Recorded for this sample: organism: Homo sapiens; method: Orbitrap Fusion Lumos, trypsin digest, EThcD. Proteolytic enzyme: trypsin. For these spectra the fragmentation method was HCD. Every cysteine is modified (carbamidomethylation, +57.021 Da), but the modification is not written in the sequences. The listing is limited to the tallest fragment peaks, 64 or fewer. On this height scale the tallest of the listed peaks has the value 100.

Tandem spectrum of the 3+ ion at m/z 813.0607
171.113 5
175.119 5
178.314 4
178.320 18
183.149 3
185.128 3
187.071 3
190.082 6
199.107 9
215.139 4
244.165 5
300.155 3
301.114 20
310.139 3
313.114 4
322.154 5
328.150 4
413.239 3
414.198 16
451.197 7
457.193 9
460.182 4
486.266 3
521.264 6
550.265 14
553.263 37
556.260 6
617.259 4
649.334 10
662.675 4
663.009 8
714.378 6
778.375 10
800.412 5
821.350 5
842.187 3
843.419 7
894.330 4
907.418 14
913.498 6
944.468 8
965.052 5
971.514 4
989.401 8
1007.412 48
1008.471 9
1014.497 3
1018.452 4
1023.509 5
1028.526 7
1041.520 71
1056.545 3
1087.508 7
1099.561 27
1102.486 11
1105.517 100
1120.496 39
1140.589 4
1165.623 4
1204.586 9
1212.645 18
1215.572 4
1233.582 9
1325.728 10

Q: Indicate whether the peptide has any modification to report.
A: Yes, it is modified: oxidation on M21.

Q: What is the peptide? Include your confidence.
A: {"LAGMEDGFGEILVPTEEVVEM(+15.99)R": "almost certain"}

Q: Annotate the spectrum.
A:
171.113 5 internal PT-CO
175.119 5 y1
178.314 4 n/a
178.320 18 n/a
183.149 3 n/a
185.128 3 b2
187.071 3 internal GE
190.082 6 n/a
199.107 9 internal PT
215.139 4 n/a
244.165 5 n/a
300.155 3 internal GEI
301.114 20 n/a
310.139 3 internal PTE-H2O
313.114 4 n/a
322.154 5 y2
328.150 4 internal PTE
413.239 3 internal GEIL
414.198 16 n/a
451.197 7 y3
457.193 9 internal PTEE
460.182 4 n/a
486.266 3 y4-CH4SO
521.264 6 y9-CH4SO++
550.265 14 y4
553.263 37 y9++
556.260 6 internal PTEEV
617.259 4 b6
649.334 10 y5
662.675 4 n/a
663.009 8 n/a
714.378 6 y6-CH4SO
778.375 10 y6
800.412 5 n/a
821.350 5 b8
842.187 3 n/a
843.419 7 y7-CH4SO
894.330 4 n/a
907.418 14 y7
913.498 6 n/a
944.468 8 y8-CH4SO
965.052 5 n/a
971.514 4 n/a
989.401 8 b10-H2O
1007.412 48 b10
1008.471 9 y8
1014.497 3 n/a
1018.452 4 n/a
1023.509 5 n/a
1028.526 7 n/a
1041.520 71 y9-CH4SO
1056.545 3 n/a
1087.508 7 y9-H2O
1099.561 27 n/a
1102.486 11 b11-H2O
1105.517 100 y9
1120.496 39 b11
1140.589 4 y10-CH4SO
1165.623 4 n/a
1204.586 9 y10
1212.645 18 n/a
1215.572 4 b12-H2O
1233.582 9 b12
1325.728 10 n/a

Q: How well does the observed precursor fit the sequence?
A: The calculated m/z is 813.0590, so the error is +2.1 ppm.